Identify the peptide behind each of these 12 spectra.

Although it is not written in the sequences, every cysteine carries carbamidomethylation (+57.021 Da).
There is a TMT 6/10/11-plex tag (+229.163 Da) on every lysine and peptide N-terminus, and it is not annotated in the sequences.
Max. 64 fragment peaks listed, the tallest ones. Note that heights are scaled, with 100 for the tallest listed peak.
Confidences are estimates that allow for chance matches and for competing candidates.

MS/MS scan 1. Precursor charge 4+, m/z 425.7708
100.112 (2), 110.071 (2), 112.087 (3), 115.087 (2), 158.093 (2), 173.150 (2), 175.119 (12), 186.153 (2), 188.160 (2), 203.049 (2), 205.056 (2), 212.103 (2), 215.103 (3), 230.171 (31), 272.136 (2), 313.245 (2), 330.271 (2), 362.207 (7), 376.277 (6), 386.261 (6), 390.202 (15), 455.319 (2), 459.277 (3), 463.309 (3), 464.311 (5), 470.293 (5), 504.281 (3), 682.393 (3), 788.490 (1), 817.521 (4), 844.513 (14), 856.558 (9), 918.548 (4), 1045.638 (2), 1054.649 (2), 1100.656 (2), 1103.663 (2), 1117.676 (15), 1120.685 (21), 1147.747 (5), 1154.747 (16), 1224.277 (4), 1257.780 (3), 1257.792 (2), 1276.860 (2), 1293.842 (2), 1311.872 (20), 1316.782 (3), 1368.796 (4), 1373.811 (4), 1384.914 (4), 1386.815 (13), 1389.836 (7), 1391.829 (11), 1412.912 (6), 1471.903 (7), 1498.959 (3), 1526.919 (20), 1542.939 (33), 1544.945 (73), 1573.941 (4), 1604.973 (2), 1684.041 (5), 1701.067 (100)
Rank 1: CPKPLKNR [90%]
Formula: C67[13C]12H137N18[15N]3O17S
Precursor mass error: +0.3 ppm
Share of listed intensity explained: 18%
Species: Homo sapiens
Peak identities: R-NH3 immonium = 112.087, y1-NH3 = 158.093, y1 = 175.119, cleaved tag = 230.171, y2-NH3 = 272.136, a1 = 362.207, b1 = 390.202, b3 = 844.513, y5 = 856.558, b5 = 1054.649, y7-NH3 = 1293.842

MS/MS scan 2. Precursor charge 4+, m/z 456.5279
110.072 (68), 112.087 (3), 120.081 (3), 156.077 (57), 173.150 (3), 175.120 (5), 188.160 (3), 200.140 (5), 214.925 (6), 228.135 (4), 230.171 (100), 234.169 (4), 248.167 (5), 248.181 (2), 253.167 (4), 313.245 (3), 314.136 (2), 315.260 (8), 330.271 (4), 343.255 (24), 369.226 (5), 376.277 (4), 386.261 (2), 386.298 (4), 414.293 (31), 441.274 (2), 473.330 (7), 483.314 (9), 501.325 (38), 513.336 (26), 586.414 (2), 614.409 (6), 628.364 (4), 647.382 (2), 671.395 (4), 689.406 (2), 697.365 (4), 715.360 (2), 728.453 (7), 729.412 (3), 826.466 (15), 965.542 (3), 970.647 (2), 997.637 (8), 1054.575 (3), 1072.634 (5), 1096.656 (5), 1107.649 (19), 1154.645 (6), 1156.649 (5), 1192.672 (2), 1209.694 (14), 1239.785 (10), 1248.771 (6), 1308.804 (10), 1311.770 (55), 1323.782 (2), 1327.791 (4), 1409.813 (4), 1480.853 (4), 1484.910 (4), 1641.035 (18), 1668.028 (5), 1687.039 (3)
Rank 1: LASLNLRPTDKH [99%]
Formula: C75[13C]8H141N21[15N]2O22
Precursor mass error: -0.3 ppm
Share of listed intensity explained: 68%
Species: Homo sapiens
Peak identities: H immonium = 110.072, R-NH3 immonium = 112.087, y1 = 156.077, int(LN-CO) = 200.140, int(LN) = 228.135, cleaved tag = 230.171, int(PTD) = 314.136, a1 = 315.260, b1 = 343.255, a2 = 386.298, b2 = 414.293, a3 = 473.330, b3-H2O = 483.314, b3 = 501.325, y2 = 513.336, a4 = 586.414, b4 = 614.409, y3 = 628.364, int(PTDK) = 671.395, b5 = 728.453, y4 = 729.412, y5 = 826.466, y6-NH3 = 965.542, b7 = 997.637, y8-NH3 = 1192.672, y8 = 1209.694, y10 = 1409.813, y11 = 1480.853, b11 = 1668.028

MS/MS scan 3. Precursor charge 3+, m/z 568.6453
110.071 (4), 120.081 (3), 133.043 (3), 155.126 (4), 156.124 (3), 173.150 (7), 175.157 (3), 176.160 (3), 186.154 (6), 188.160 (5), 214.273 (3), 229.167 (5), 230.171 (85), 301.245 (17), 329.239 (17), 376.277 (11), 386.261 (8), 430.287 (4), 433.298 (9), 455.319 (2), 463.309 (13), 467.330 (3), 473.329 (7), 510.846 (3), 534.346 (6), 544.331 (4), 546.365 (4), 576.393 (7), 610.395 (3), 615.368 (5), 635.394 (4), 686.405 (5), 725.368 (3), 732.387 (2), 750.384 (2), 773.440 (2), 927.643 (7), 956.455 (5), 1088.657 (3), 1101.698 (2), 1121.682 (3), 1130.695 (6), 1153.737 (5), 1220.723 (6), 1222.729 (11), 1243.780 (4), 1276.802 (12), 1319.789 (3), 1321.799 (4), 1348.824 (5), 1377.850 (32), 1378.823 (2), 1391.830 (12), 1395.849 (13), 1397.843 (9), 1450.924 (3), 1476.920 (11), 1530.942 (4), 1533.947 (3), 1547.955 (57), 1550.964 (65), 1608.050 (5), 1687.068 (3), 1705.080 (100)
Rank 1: YSTSGSSGLTTGK [90%]
Formula: C67[13C]8H124N16[15N]2O26
Precursor mass error: -0.1 ppm
Share of listed intensity explained: 18%
Species: Homo sapiens
Peak identities: cleaved tag = 230.171, y1 = 376.277, y2 = 433.298, y3 = 534.346, y4 = 635.394, b5 = 725.368, b8 = 956.455

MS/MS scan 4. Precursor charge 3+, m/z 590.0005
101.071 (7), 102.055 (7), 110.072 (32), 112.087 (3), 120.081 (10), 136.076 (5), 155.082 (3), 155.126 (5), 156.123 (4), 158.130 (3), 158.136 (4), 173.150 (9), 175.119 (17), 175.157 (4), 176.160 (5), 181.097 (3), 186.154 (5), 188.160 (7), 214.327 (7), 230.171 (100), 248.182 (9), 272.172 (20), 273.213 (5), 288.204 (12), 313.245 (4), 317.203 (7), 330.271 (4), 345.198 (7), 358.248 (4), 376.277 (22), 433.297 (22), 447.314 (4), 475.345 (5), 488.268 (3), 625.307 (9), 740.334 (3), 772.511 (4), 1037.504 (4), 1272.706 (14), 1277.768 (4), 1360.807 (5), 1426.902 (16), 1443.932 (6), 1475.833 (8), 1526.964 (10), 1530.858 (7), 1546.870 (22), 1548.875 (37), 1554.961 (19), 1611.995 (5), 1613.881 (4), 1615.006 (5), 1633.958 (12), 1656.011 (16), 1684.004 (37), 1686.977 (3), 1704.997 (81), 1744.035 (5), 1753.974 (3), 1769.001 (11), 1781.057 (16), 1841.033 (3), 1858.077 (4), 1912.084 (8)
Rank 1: DM(+15.99)NGKSLDGK [90%]
Formula: C66[13C]12H133N16[15N]3O24S
Precursor mass error: -0.5 ppm
Share of listed intensity explained: 21%
Peak identities: cleaved tag = 230.171, a1 = 317.203, b1 = 345.198, y1 = 376.277, y2 = 433.297

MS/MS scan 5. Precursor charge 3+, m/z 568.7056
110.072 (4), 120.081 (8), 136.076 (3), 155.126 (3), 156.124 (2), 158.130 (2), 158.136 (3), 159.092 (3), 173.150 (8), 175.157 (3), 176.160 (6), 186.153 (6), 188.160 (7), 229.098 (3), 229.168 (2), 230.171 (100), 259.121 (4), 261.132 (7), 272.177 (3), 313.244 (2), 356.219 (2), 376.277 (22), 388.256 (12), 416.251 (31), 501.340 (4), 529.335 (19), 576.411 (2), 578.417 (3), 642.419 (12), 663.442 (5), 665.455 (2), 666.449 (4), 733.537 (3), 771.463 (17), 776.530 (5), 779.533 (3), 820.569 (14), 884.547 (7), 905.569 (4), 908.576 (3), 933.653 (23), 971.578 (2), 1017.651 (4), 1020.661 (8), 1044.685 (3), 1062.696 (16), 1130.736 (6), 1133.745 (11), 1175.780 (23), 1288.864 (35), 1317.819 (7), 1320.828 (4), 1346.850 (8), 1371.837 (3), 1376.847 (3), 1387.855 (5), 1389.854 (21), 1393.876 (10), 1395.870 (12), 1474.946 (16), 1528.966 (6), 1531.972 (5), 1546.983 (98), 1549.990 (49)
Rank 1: WLLELSKK [99%]
Formula: C73[13C]12H141N14[15N]3O18
Precursor mass error: -0.3 ppm
Share of listed intensity explained: 48%
Species: Homo sapiens
Peak identities: W immonium = 159.092, cleaved tag = 230.171, int(LLE) = 356.219, y1 = 376.277, a1 = 388.256, b1 = 416.251, a2 = 501.340, b2 = 529.335, b3 = 642.419, y2 = 733.537, b4 = 771.463, y3 = 820.569, b5 = 884.547, y4 = 933.653, b6 = 971.578, y5-H2O = 1044.685, y5 = 1062.696, y6 = 1175.780, y7 = 1288.864

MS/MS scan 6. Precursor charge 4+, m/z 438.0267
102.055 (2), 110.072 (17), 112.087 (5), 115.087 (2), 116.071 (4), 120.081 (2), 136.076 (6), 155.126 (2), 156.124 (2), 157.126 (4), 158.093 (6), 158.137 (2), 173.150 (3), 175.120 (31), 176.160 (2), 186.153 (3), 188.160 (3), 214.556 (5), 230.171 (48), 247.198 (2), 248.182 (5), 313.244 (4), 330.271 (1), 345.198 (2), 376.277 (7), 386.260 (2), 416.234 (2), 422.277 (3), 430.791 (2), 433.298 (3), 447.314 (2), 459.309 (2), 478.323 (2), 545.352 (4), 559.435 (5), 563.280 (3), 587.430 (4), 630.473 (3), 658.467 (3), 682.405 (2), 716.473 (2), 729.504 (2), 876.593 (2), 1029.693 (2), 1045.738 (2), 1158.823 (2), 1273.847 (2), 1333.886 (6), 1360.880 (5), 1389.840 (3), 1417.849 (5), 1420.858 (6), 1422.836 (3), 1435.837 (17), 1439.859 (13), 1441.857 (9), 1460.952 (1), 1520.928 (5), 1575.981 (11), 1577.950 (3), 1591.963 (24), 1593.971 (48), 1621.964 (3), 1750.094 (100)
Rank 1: KEKLSSVDR [90%]
Formula: C68[13C]12H140N17[15N]3O22
Precursor mass error: +0.7 ppm
Share of listed intensity explained: 24%
Species: Homo sapiens
Peak identities: E immonium = 102.055, R-NH3 immonium = 112.087, y1-NH3 = 158.093, y1 = 175.120, cleaved tag = 230.171, a1 = 559.435, y5 = 563.280, b1 = 587.430, b2 = 716.473, a3 = 1045.738, b5 = 1273.847, b6 = 1360.880

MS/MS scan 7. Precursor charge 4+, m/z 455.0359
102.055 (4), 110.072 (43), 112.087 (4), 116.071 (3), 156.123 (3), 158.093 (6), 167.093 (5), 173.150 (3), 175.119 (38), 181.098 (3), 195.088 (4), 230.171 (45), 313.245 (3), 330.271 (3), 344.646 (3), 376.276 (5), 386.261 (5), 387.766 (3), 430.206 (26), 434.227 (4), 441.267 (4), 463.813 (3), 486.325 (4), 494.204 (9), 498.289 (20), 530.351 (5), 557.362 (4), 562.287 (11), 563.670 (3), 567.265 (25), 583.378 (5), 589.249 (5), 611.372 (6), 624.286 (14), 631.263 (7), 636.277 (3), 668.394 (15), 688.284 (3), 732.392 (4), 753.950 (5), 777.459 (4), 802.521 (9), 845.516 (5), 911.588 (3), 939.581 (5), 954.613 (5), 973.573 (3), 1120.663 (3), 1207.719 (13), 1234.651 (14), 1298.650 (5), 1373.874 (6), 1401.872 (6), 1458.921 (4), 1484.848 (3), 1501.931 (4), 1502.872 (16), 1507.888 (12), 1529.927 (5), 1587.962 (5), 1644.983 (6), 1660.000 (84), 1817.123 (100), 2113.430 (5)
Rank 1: EKEQAKQLR [90%]
Formula: C71[13C]12H144N19[15N]3O22
Precursor mass error: +0.3 ppm
Share of listed intensity explained: 33%
Peak identities: E immonium = 102.055, R-NH3 immonium = 112.087, y1-NH3 = 158.093, y1 = 175.119, cleaved tag = 230.171, b3 = 845.516, b4 = 973.573, a6 = 1373.874, b6 = 1401.872, y8 = 1458.921, a7 = 1501.931, b7 = 1529.927, precursor = 1817.123

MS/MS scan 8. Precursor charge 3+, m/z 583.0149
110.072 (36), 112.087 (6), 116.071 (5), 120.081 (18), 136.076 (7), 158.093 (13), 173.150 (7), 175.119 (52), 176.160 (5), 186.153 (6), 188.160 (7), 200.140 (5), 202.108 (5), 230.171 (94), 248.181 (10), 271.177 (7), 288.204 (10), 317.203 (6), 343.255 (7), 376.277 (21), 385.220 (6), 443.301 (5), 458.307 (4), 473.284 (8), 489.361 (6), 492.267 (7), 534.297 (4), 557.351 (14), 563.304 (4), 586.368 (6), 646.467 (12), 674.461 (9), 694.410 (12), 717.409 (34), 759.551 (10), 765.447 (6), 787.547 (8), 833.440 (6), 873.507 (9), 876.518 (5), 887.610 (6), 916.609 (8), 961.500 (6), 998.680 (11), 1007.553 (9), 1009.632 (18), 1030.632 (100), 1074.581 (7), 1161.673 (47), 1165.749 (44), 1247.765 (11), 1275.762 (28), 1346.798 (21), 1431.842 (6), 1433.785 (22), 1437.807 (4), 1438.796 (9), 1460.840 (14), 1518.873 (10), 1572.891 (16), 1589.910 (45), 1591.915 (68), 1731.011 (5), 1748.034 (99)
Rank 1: SKLQDMLANLR [99%]
Formula: C70[13C]8H137N19[15N]2O21S
Precursor mass error: +0.1 ppm
Share of listed intensity explained: 39%
Species: Homo sapiens
Peak identities: R-NH3 immonium = 112.087, y1-NH3 = 158.093, y1 = 175.119, cleaved tag = 230.171, y2-NH3 = 271.177, y2 = 288.204, b1 = 317.203, y3-NH3 = 385.220, b4²⁺ = 458.307, y4 = 473.284, y5 = 586.368, a2 = 646.467, b2 = 674.461, y6 = 717.409, a3 = 759.551, b3 = 787.547, b5 = 1030.632, b6 = 1161.673

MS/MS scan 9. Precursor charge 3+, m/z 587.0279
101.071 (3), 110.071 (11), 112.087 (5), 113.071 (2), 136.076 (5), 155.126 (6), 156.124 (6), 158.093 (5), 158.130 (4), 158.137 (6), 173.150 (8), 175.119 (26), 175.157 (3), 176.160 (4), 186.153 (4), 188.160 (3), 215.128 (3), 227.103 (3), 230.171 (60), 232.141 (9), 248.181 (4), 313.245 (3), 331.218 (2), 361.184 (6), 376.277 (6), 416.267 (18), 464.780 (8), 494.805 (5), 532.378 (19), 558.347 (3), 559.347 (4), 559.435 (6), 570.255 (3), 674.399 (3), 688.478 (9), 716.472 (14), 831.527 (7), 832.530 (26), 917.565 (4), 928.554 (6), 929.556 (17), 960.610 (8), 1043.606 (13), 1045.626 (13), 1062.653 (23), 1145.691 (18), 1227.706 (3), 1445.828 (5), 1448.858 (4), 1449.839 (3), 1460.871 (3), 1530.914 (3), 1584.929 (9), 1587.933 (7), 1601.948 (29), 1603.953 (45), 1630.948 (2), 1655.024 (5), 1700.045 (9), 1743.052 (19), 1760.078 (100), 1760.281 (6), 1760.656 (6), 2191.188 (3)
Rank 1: KEPDAVEKR [99%]
Formula: C69[13C]12H138N17[15N]3O22
Precursor mass error: +0.6 ppm
Share of listed intensity explained: 29%
Species: Homo sapiens
Peak identities: R-NH3 immonium = 112.087, y1-NH3 = 158.093, y1 = 175.119, cleaved tag = 230.171, y5²⁺ = 416.267, b4²⁺ = 464.780, y2 = 532.378, a1 = 559.435, a2 = 688.478, b2 = 716.472, y5 = 831.527, b4 = 928.554, y7 = 1043.606, b7 = 1227.706

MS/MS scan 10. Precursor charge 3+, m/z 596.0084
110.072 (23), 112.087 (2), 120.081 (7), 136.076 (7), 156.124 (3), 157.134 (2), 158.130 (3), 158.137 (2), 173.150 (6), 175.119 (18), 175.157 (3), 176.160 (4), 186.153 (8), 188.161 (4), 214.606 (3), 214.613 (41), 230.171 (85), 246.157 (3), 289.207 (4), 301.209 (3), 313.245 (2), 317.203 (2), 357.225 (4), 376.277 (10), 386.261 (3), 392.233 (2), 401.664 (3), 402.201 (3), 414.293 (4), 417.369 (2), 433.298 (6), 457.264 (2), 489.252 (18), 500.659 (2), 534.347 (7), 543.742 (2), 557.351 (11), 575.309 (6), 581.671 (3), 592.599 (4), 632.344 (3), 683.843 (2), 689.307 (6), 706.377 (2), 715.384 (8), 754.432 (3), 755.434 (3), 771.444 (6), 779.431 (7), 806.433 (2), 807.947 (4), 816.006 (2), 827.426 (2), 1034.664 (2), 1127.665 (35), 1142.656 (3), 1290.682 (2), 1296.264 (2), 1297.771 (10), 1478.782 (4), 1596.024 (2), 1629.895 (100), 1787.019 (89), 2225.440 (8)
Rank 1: SGDWKGYTGK [90%]
Formula: C73[13C]12H131N16[15N]3O22
Precursor mass error: +0.2 ppm
Share of listed intensity explained: 24%
Species: Homo sapiens
Peak identities: Y immonium = 136.076, cleaved tag = 230.171, a1 = 289.207, b1 = 317.203, y1 = 376.277, y2 = 433.298, b3 = 489.252, y3 = 534.347, y5 = 754.432, y7 = 1297.771

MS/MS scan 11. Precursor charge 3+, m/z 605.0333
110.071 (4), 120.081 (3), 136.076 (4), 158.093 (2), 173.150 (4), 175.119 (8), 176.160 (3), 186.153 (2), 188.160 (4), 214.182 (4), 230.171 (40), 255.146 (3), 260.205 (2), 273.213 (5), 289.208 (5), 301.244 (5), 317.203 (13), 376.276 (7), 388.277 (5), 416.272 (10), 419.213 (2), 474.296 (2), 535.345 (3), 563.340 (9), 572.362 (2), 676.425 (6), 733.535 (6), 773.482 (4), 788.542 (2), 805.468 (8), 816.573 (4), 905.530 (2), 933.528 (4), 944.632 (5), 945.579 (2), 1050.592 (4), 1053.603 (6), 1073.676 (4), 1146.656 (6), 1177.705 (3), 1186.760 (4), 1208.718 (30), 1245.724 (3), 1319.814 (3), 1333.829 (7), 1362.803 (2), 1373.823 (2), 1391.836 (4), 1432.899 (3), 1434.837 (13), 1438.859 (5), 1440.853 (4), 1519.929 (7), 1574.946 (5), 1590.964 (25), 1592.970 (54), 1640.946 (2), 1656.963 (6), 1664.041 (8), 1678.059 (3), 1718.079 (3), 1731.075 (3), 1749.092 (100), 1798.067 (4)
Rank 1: SVFLEQM(+15.99)KK [90%]
Formula: C74[13C]12H144N15[15N]3O21S
Precursor mass error: -0.4 ppm
Share of listed intensity explained: 29%
Species: Homo sapiens
Peak identities: F immonium = 120.081, cleaved tag = 230.171, a1 = 289.208, b1 = 317.203, y1 = 376.276, a2 = 388.277, b2 = 416.272, a3 = 535.345, b3 = 563.340, b4 = 676.425, y2 = 733.535, b5 = 805.468, y3-CH4SO = 816.573, a6 = 905.530, b6 = 933.528, y4-CH4SO = 944.632, y5-CH4SO = 1073.676, y6-CH4SO = 1186.760, y7-CH4SO = 1333.829, b8-CH4SO = 1373.823, y8-CH4SO = 1432.899

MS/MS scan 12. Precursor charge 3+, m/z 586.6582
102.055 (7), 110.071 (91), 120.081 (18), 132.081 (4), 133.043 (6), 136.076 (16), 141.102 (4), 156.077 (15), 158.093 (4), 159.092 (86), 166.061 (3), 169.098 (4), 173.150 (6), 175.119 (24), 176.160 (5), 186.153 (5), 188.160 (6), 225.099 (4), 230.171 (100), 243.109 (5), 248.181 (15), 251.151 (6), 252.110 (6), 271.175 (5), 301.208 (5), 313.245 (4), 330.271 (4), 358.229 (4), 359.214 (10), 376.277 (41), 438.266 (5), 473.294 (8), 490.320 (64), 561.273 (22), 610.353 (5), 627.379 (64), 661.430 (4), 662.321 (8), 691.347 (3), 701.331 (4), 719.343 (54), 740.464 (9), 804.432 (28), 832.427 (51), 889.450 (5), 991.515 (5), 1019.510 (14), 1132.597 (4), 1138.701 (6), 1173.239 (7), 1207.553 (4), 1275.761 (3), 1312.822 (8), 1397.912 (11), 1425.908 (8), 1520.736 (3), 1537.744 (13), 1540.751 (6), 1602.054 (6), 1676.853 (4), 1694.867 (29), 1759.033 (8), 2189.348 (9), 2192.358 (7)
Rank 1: ESDTGLWLHNK [99%]
Formula: C73[13C]8H126N18[15N]2O23
Precursor mass error: +0.8 ppm
Share of listed intensity explained: 67%
Species: Homo sapiens
Peak identities: E immonium = 102.055, H immonium = 110.071, W immonium = 159.092, cleaved tag = 230.171, int(LH) = 251.151, int(HN) = 252.110, b1 = 359.214, y1 = 376.277, y2-NH3 = 473.294, y2 = 490.320, b3 = 561.273, y3-NH3 = 610.353, y3 = 627.379, b4 = 662.321, a5 = 691.347, b5-H2O = 701.331, b5 = 719.343, y4 = 740.464, a6 = 804.432, b6 = 832.427

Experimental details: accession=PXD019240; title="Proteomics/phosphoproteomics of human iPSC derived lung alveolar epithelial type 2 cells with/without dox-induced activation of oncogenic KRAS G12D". Species: Homo sapiens. Digest: trypsin. Instrument: Q Exactive HF-X. Fragments with a clear isotope pattern were recalculated as singly charged ions.